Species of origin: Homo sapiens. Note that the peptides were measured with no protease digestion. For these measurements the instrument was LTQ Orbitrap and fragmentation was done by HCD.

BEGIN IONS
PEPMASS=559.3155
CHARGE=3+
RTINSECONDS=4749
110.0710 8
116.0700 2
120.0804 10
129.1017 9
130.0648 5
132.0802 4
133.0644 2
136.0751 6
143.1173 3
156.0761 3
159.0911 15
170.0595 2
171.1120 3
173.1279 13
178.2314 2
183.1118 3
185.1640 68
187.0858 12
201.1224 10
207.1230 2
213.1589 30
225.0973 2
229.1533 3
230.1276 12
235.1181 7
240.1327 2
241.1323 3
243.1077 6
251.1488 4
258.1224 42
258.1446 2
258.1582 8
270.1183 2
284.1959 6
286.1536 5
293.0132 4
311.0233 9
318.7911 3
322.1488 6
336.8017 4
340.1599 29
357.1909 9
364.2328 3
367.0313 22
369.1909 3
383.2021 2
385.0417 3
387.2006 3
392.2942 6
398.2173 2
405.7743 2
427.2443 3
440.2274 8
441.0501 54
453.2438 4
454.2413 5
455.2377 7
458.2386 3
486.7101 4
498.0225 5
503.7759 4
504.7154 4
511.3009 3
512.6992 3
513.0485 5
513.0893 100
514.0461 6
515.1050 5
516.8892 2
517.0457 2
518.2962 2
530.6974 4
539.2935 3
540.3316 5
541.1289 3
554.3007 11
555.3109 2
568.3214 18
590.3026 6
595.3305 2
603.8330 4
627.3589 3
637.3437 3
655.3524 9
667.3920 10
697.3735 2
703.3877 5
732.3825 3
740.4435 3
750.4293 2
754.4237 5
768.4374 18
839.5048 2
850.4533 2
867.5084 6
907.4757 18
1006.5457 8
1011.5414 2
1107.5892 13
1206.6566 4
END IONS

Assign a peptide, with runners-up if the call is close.
* LVAWVTVGFLHIPHS, 99%

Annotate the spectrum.
243.1077: y2, 340.1599: y3, 453.2438: y4, 590.3026: y5, 703.3877: y6, 850.4533: y7, 907.4757: y8, 454.2413: y8^2, 1006.5457: y9, 503.7759: y9^2, 1107.5892: y10, 554.3007: y10^2, 1206.6566: y11, 603.8330: y11^2, 213.1589: b2, 284.1959: b3, 225.0973: y2-H2O, 322.1488: y3-H2O, 185.1640: a2, 240.1327: TVG-H2O internal, 258.1446: TVG internal, 357.1909: VAW internal, 364.2328: LHI internal, 369.1909: WVT-H2O internal, 387.2006: WVT internal, 398.2173: FLH internal, 455.2377: GFLH internal, 458.2386: AWVT internal, 511.3009: FLHI internal, 110.0710: imm(H), 120.0804: imm(F), 159.0911: imm(W)